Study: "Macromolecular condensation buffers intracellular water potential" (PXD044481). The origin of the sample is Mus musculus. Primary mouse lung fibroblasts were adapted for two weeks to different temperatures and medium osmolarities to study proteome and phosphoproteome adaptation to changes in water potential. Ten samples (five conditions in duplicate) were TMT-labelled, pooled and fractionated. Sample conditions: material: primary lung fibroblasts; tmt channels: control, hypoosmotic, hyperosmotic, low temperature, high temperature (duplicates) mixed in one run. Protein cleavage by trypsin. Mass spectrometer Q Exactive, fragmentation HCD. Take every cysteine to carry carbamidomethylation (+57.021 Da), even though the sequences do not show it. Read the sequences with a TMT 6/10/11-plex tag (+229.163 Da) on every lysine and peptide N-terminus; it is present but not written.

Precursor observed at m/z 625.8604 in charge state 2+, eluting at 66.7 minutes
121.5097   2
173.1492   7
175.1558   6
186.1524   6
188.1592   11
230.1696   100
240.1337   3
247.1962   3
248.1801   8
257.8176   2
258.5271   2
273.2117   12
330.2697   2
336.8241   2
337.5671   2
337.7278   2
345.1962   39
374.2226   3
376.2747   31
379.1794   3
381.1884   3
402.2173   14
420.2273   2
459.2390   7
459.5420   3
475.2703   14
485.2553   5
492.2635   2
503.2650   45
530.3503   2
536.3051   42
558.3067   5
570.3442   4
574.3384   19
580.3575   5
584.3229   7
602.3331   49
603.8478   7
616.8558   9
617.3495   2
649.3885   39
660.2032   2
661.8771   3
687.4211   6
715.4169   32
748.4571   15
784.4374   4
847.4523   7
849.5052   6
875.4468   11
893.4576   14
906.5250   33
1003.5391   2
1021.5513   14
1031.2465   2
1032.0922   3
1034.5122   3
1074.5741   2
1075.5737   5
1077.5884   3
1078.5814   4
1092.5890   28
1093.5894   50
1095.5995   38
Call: DGTVLCK 99%
Elemental formula: C48[13C]8H97N11[15N]2O16S; Matched intensity: 64%; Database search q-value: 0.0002; Neutral mass: 1249.706 Da; Order not fixed by the main ion series: none
Interpreted peaks: tag ion (230.1696) | b1+ (345.1962) | a2+ (374.2226) | y1+ (376.2747) | b2+ (402.2173) | a3+ (475.2703) | b3-H2O+ (485.2553) | b3+ (503.2650) | y2+ (536.3051) | a4+ (574.3384) | b4-H2O+ (584.3229) | b4+ (602.3331) | precursor-H2O++ (616.8558) | precursor-NH3++ (617.3495) | y3+ (649.3885) | a5+ (687.4211) | b5+ (715.4169) | y4+ (748.4571) | a6+ (847.4523) | y5+ (849.5052) | b6+ (875.4468) | y6+ (906.5250)